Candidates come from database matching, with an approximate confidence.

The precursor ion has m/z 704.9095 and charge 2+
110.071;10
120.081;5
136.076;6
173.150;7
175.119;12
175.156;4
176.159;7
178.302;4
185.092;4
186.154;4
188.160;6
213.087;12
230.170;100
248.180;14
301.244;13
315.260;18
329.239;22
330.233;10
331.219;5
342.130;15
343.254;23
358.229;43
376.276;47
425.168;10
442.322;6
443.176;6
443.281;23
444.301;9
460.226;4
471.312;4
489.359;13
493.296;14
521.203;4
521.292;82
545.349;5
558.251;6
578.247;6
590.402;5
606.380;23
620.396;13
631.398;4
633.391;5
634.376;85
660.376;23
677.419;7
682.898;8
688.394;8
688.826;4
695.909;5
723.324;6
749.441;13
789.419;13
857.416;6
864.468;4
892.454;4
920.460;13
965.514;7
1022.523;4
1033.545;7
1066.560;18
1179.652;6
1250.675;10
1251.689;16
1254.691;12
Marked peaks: cleaved tag (230.170) | y1 (376.276) | b1 (343.254) | b4 (660.376) | a1 (315.260) | y7 (1066.560) | b6 (920.460) | y2 (489.359) | y3 (620.396) | b5 (789.419) | y4 (749.441) | b2 (444.301) | y6 (965.514) | b7 (1033.545) | parent-18(2+) (695.909) | b3 (545.349) | y5 (864.468)
Top candidate: [TMT6plex]-ITTDEMIK[TMT6plex]
Chance of being right: 0.99
Explained intensity: 36%
Neutral mass: 1407.804 Da

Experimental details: Organisms in this study: Homo sapiens and Mus musculus. Sample details: method: TMT isobaric labelling, high pH reversed-phase fractionation, nanoLC-MS/MS DDA; fraction: fraction 11. Digest: trypsin. Tandem mass spectra were obtained by HCD.